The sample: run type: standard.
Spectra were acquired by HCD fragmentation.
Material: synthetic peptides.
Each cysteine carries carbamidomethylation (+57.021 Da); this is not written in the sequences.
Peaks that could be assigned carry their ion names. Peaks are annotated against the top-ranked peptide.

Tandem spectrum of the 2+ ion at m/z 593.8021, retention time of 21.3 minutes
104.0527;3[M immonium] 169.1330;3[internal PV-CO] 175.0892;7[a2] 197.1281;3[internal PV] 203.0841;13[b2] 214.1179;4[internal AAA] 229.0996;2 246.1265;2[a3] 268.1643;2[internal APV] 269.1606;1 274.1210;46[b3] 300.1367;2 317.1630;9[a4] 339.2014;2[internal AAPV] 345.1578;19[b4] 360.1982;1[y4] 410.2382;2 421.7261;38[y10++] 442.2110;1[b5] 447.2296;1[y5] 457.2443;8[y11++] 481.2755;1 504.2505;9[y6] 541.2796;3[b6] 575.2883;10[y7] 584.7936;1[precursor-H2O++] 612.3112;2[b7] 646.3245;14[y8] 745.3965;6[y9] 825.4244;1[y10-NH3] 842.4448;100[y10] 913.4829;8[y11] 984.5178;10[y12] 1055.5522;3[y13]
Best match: MAAAPVAAGSGAGR
Probability correct: 99%
Chemical formula: C48H83N17O16S
Precursor mass error: -2.4 ppm
Share of listed intensity explained: 98%
Cleavages seen: 10 of 13
Neutral mass: 1185.590 Da
Residues whose order the peaks leave open: G11-R14